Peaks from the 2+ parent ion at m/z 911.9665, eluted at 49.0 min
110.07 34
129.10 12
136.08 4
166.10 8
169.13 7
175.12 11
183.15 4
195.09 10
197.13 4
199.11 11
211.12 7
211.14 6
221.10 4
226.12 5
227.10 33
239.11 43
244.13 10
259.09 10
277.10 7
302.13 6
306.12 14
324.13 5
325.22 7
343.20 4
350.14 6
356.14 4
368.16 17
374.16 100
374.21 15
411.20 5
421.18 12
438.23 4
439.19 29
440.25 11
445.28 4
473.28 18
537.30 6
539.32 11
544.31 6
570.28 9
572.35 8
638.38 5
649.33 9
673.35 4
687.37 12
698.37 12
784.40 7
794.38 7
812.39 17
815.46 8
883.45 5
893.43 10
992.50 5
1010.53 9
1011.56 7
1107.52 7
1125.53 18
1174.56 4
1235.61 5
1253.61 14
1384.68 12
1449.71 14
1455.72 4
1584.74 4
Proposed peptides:
- HTEAPLYVVDKPVPEE: very strong, 99%
PTMs: none | Elemental formula: C83H127N19O27 | Monoisotopic mass: 1821.9149 Da | Precursor error: +2.0 ppm | Matched intensity: 70% | Backbone bonds with an ion: 10 of 15 | Protein: Inactive tyrosine-protein kinase 7 (PTK7, Q13308) | Location: 674-689 | Species: Homo sapiens | Measured neutral mass: 1821.918 Da | Residues whose order the peaks leave open: H1-T2, P5-L6, P12-V13
Peak labels:
- immonium H, 110.07
- immonium Y, 136.08
- int. PV-CO, 169.13
- int. PL-CO, 183.15
- int. PV, 197.13
- int. PE-CO, 199.11
- a2, 211.12
- int. PL, 211.14
- b2-H2O, 221.10
- int. PE, 227.10
- b2, 239.11
- int. DK, 244.13
- y2-H2O, 259.09
- y2, 277.10
- int. TEA, 302.13
- int. KPV, 325.22
- int. VDK, 343.20
- b3-H2O, 350.14
- y3-H2O, 356.14
- b3, 368.16
- y3, 374.16
- int. PLY, 374.21
- a4, 411.20
- b4-H2O, 421.18
- b4, 439.19
- int. VDKP, 440.25
- int. PLYV, 473.28
- y5, 570.28
- int. PLYVV, 572.35
- b6, 649.33
- int. PLYVVD, 687.37
- y6, 698.37
- y14-NH3^2, 784.40
- b7-H2O, 794.38
- b7, 812.39
- b9, 1010.53

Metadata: Taxon: Homo sapiens. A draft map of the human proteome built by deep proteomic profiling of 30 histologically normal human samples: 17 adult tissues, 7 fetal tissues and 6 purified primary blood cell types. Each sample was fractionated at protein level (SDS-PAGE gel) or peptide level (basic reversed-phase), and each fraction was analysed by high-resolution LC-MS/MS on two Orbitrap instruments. Experimental condition: clinical group: histologically normal; time: adult; material: ovary; extract: basic reversed-phase peptide fractionation; method: basic reversed-phase fractionation, LTQ Orbitrap Elite; fraction: 23. The peptide ions were fragmented by HCD.